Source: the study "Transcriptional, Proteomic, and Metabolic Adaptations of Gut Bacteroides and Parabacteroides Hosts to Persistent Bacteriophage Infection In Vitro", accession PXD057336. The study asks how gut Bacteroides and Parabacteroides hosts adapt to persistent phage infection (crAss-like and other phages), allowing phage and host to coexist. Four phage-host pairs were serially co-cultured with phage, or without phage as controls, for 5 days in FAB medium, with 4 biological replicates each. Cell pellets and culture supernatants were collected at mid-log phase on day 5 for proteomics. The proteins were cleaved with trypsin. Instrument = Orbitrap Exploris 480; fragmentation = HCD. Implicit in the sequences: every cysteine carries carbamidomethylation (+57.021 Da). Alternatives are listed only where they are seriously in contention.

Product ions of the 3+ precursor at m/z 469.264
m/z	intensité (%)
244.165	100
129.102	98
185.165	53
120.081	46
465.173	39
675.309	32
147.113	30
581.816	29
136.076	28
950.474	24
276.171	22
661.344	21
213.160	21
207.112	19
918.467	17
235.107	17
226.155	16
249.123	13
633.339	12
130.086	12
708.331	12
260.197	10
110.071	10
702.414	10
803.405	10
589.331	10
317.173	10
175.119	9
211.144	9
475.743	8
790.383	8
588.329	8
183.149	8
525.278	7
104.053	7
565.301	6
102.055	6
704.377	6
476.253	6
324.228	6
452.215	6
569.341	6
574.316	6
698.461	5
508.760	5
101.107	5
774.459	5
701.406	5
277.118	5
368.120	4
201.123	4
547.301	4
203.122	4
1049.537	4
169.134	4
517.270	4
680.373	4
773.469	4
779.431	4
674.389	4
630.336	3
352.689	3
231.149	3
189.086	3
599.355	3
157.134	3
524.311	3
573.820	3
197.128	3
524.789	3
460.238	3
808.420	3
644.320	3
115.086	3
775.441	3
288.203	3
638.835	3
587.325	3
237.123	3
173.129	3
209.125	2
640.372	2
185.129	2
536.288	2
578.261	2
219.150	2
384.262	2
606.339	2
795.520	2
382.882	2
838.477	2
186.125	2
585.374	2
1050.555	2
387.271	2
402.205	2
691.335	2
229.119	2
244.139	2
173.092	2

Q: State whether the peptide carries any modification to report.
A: None.

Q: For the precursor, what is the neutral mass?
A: By the relation M = (m/z − 1.00728) × 3, M is 1404.770 Da.

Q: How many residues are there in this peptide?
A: Peptide length = 12 residues.

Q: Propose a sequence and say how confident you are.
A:
- LVFKPLPHDDPK | 99%

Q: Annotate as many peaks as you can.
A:
  147.113 y1
  244.165 y2
  708.331 y6
  918.467 y8
  213.160 b2
  585.374 b5
  698.461 b6
  795.520 b7
  581.816 b10++
  630.336 b11++
  129.102 y1-H2O
  130.086 y1-NH3
  226.155 y2-H2O
  803.405 y7-H2O
  402.205 y7-H2O++
  185.165 a2
  368.120 HDD internal
  465.173 PHDD internal
  675.309 PLPHDD internal
  101.107 immonium K
  110.071 immonium H
  120.081 immonium F

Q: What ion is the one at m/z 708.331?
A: The ion y6 accounts for m/z 708.331: the last 6 residues (PHDDPK), charge 1+.

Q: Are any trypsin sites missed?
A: The peptide contains none.

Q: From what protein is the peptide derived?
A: UDP-glucuronate decarboxylase (BILFYP9_01996, A0A6N2UFX8, Bacteroides intestinalis), residues 264 to 275; it is shared, with other genes numbering 5.

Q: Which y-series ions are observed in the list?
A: y1, y2, y6 and y8.